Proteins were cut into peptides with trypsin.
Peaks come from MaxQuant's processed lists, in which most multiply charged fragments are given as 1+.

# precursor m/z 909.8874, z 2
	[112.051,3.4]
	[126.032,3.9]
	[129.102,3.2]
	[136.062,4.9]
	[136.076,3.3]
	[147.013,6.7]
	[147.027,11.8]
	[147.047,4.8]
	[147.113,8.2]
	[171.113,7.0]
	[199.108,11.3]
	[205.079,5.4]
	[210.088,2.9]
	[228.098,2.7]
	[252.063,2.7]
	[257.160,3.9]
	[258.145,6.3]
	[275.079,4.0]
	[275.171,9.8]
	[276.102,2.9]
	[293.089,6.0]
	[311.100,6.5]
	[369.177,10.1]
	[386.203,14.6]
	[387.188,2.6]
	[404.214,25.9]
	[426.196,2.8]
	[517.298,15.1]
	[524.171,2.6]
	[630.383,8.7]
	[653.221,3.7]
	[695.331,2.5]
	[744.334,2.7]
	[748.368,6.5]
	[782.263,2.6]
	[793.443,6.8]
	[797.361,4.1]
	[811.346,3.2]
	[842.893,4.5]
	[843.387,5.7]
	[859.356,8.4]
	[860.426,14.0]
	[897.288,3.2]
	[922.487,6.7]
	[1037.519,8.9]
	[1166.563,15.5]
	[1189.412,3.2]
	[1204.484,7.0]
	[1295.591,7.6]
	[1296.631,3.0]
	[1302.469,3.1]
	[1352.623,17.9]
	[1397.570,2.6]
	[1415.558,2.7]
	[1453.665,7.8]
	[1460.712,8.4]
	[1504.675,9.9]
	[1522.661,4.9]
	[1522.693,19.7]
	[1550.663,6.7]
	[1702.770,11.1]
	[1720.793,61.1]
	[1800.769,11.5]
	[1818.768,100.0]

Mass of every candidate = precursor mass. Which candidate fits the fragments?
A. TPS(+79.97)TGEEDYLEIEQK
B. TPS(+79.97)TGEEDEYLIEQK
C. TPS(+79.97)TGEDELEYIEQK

Pick B, TPS(+79.97)TGEEDEYLIEQK. b and y ions matched: 18 for A, 21 for B and 16 for C.

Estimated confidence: highly likely
Peak labels: 1818.768 [p], 404.214 [y3], 1522.693 [y13-H3PO4], 1352.623 [y11], 1166.563 [y9], 517.298 [y4], 386.203 [y3-H2O], 199.108 [b2], 369.177 [b4-H3PO4], 275.171 [y2], 1037.519 [y8], 630.383 [y5], 859.356 [y14++], 147.113 [y1], 1453.665 [y12], 1295.591 [y10], 1204.484 [b11-H3PO4], 171.113 [a2], 793.443 [y6], 922.487 [y7], 258.145 [y2-NH3], 257.160 [y2-H2O], 653.221 [b6], 136.076 [imm(Y)], 897.288 [b8], 1189.412 [b10], 129.102 [y1-H2O], 1302.469 [b11], 426.196 [b5-H3PO4], 1415.558 [b12], 524.171 [b5], 387.188 [y3-NH3], 1397.570 [b12-H2O], 782.263 [b7]